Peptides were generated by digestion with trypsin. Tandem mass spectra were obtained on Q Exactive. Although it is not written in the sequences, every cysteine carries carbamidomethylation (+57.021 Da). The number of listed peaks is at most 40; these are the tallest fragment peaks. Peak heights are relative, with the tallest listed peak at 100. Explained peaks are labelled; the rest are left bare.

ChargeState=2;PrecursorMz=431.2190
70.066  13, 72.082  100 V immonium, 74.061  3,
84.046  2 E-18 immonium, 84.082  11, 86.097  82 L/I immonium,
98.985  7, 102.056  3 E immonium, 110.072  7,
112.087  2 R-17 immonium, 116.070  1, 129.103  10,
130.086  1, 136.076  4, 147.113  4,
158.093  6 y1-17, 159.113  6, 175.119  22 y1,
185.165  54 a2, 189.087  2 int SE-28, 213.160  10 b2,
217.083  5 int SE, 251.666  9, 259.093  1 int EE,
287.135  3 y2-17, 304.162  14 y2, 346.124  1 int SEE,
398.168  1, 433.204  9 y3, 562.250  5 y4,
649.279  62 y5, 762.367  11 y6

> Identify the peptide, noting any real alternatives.
VLSEEER
How sure: probable
Runners-up: none

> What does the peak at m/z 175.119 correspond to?
m/z 175.119 is identified as y1, representing the last residue (R), charge 1+.

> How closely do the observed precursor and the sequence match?
We calculate m/z 431.2193, so the error is -0.6 ppm.

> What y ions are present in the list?
y1, y2, y3, y4, y5 and y6.